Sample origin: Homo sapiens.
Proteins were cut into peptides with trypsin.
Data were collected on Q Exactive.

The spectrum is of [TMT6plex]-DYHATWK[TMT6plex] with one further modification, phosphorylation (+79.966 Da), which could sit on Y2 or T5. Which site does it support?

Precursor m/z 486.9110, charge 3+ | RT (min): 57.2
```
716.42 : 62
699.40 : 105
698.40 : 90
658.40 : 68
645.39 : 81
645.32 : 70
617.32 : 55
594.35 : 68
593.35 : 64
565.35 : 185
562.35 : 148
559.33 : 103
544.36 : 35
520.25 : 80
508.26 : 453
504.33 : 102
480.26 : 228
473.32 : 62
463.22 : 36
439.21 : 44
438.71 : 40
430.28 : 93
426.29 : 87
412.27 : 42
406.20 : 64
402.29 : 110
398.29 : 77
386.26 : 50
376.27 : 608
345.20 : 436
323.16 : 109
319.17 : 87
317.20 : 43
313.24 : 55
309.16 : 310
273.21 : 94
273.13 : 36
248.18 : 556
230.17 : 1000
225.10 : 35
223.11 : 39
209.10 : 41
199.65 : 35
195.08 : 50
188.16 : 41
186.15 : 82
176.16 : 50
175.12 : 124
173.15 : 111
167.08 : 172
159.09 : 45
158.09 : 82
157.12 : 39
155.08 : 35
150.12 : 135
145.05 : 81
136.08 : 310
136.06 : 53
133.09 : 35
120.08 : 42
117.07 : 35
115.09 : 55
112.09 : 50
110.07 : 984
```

Evidence: b3^2+ at 323.16, b2 at 508.26 and b3 at 645.32. Fits T5. Does not fit Y2. The answer is T5, corresponding to [TMT6plex]-DYHAT[Phospho]WK[TMT6plex].

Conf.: very strong
Fragment assignments: imm(H) (110.07); imm(Y) (136.08); imm(W) (159.09); internal HA (209.10); intact tag (230.17); a1 (317.20); b3^2+ (323.16); b1 (345.20); y1 (376.27); a2 (480.26); b2 (508.26); y2 (562.35); a3 (617.32); b3 (645.32); y3-98 (645.39); y4-98 (716.42)